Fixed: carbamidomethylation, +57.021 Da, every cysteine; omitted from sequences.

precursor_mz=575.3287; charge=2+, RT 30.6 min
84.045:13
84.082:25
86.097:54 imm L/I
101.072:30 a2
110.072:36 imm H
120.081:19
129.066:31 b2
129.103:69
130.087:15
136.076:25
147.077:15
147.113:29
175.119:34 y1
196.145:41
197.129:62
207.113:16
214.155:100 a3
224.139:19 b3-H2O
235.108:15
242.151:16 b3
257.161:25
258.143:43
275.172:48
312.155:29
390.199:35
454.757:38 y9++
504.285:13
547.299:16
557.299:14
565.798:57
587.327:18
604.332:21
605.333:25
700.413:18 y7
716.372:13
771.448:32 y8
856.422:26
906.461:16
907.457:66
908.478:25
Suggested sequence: GAIHANAVGLAR
Conf.: 0.90
PTMs: none
Precursor mass error: +1.2 ppm
Intensity explained: 33%
Backbone bonds with an ion: 5 of 11
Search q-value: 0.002
Protein match: fructose-bisphosphate aldolase (FBA1, D7G0N7)
Taxon: Ectocarpus siliculosus
Observed mass: 1148.643 Da
Order not shown by the fragments: G1-A2, N6-A11

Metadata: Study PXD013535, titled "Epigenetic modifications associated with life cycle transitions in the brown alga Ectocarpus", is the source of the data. Sample: Ectocarpus siliculosus. Recorded for this sample: strain: Ec32; material: histones from isolated nuclei; extract: acid-extracted histones, SDS-PAGE gel band, protease digest. The sample was digested using trypsin. Setup: Q Exactive HF-X, HCD.